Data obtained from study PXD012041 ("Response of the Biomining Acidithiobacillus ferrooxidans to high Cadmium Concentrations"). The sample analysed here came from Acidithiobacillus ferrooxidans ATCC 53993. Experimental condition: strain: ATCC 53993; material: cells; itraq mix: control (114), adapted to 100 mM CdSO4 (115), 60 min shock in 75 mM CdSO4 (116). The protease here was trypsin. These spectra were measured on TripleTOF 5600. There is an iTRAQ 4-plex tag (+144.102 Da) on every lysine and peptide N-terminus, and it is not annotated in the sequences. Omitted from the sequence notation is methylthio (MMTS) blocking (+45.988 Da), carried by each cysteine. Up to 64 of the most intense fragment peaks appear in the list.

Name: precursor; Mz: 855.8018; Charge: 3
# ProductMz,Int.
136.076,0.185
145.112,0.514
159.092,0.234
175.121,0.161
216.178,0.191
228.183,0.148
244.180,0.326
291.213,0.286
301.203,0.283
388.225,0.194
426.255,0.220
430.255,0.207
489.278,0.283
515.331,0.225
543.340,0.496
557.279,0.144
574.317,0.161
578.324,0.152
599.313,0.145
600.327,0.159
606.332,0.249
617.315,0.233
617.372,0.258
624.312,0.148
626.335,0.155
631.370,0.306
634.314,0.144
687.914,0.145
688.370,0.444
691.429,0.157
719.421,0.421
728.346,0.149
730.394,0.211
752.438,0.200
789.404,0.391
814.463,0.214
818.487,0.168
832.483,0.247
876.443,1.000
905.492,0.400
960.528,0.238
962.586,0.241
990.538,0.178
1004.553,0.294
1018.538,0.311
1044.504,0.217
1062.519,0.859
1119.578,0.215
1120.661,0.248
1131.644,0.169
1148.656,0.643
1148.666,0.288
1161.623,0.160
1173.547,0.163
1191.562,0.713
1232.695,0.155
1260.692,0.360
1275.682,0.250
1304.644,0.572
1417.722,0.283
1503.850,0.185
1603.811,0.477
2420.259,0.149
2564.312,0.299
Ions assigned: {"175.12": "y1 +R", "388.23": "y4 +AAA", "489.28": "y5 +T", "688.37": "y7 +AQ", "789.40": "y8 +T", "876.44": "y9 +S", "1062.52": "y10 +W", "1191.56": "y11 +E", "1304.64": "y12 +L", "1417.72": "y13 +I", "1603.81": "y15 +GE", "1161.62": "y19^2", "244.18": "b1 +V", "430.26": "b2 +W", "543.34": "b3 +I", "962.59": "b5 +FK", "1148.67": "b7 +GE", "631.37": "b8^2 +I", "687.91": "b9^2 +L", "1503.85": "b10 +E", "752.44": "b10^2", "599.31": "y6-H2O", "1044.50": "y10-H2O", "1173.55": "y11-H2O", "1131.64": "b7-NH3", "216.18": "a1", "606.33": "int(FKGE)", "159.09": "imm(W)"}
Leading candidate: VWIFKGEILEWSTAQTAAAR, probability 99%
Molecular formula: C114[13C]6H185N29[15N]2O31
Monoisotopic mass: 2564.3995 Da
Mass error: -6.2 ppm
Share of listed intensity explained: 52%
Bonds covered: 14 of 19
Measured neutral mass: 2564.384 Da